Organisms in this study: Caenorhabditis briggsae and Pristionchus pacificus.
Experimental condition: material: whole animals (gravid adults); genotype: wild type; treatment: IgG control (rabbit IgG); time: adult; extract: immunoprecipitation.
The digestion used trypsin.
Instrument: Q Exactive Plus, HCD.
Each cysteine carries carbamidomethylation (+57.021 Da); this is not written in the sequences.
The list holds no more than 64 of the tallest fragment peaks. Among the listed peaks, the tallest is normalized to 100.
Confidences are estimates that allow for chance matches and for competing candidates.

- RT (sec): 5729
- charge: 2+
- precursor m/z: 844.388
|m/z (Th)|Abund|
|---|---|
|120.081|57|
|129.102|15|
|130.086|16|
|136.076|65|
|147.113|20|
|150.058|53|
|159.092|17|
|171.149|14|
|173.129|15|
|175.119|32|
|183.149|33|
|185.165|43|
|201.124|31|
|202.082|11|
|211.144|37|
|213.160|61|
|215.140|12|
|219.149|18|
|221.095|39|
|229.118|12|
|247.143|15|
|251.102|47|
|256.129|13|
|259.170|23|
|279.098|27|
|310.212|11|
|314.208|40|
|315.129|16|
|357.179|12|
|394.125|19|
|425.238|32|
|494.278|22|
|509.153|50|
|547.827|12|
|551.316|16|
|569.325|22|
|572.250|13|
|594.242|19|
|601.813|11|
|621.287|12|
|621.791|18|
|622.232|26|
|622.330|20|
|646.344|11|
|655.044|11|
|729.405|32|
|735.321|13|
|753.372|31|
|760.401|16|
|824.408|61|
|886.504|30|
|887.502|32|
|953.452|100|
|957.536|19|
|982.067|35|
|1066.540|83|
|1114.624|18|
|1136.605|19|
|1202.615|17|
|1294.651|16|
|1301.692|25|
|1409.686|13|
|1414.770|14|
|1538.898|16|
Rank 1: DYDDLLEAMQTAFR, 99%
PTMs: none | Calculated mass: 1686.7559 Da | Protein: H(+)-transporting two-sector ATPase (WBGene00113083, A0A2A6B2L3) | Precursor neutral mass: 1686.761 Da | Order not shown by the fragments: D1-Y2, T11-F13
Ion assignments:
ion	m/z
immonium F	120.081
immonium Y	136.076
y1	175.119
a2	251.102
b2	279.098
b3	394.125
y4	494.278
b4	509.153
a5	594.242
b5	622.232
y5	622.330
b6	735.321
y6	753.372
y7	824.408
y8	953.452
y9	1066.540
y11	1294.651
y12	1409.686